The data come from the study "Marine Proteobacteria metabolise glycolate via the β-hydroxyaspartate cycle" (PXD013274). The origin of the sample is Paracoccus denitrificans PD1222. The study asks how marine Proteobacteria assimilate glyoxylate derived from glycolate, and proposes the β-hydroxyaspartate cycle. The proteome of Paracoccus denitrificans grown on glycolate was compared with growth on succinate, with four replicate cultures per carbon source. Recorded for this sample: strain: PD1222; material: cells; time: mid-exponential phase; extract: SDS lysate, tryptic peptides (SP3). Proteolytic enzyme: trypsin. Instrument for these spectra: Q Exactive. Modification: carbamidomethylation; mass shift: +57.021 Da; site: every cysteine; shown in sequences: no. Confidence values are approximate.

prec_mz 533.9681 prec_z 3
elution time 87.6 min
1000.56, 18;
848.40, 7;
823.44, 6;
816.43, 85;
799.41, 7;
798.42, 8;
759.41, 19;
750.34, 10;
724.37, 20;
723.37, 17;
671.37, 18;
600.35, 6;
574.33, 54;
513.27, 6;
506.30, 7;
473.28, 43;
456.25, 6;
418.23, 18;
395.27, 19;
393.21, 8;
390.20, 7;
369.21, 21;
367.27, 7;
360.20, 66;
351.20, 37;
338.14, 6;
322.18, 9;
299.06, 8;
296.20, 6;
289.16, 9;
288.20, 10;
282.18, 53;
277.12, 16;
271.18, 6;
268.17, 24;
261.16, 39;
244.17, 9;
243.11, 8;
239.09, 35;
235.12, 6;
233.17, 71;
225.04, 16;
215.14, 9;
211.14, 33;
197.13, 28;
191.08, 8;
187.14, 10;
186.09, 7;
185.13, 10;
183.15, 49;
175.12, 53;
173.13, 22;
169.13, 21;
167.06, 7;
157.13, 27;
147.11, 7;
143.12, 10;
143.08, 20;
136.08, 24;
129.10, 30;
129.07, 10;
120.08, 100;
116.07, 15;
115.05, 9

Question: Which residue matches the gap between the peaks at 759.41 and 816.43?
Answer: Measured gap 57.02 versus residue mass 57.02: a match to glycine (G).

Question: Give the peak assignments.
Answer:
m/z 120.08: Imm-F
m/z 816.43: y8+
m/z 233.17: a2+
m/z 360.20: y3+
m/z 574.33: y5+
m/z 175.12: y1+
m/z 282.18: int PIA
m/z 183.15: int PI-CO
m/z 473.28: y4+
m/z 261.16: b2+
m/z 211.14: int PI
m/z 197.13: int TL-H2O
m/z 157.13: int IA-CO
m/z 395.27: int PIAI
m/z 759.41: y7+
m/z 671.37: b6+
m/z 1000.56: y10+
m/z 277.12: int FE
m/z 185.13: int IA
m/z 187.14: int TL-CO
m/z 115.05: int GG
m/z 215.14: int TL
m/z 289.16: y2+
m/z 798.42: y8-H2O+
m/z 243.11: int GGQ
m/z 799.41: y8-NH3+
m/z 186.09: int GQ
m/z 390.20: b3+
m/z 600.35: b5+
m/z 456.25: y4-NH3+

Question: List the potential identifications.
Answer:
#1 LFEPIAIGGQTLANR, 99%

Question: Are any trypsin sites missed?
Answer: Missed sites: 0.

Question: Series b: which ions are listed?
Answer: b2, b3, b5 and b6.

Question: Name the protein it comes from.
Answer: NADH:flavin oxidoreductase/NADH oxidase (Pden_0720, A1AZY8), residues 6 to 20.